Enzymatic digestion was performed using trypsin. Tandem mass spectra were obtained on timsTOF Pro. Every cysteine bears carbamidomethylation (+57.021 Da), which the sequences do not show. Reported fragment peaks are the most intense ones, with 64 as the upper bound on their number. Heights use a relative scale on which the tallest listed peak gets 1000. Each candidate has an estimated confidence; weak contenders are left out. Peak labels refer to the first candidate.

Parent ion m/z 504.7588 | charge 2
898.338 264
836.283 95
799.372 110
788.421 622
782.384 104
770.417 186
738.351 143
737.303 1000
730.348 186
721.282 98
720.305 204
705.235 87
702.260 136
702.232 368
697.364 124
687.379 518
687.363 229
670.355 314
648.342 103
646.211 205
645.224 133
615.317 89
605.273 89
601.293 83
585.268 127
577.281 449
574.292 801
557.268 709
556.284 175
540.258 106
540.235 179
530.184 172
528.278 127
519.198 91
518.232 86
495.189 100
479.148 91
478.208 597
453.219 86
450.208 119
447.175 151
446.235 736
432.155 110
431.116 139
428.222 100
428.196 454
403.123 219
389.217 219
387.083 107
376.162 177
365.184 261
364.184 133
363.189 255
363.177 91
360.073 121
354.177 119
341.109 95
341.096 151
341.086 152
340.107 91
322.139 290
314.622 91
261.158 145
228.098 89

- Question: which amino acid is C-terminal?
  Lysine [K].

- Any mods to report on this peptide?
  No.

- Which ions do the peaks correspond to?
  261.158 = y2 +NK | 389.217 = y3 +Q | 446.235 = y4 +G | 574.292 = y5 +Q | 687.379 = y6 +L | 788.421 = y7 +T | 322.139 = b3 +GYT | 428.222 = y4-H2O | 557.268 = y5-NH3 | 670.355 = y6-NH3 | 770.417 = y7-H2O | 730.348 = b7-H2O

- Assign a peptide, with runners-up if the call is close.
  GYTLQGQNK, 0.99

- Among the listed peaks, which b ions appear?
  b3.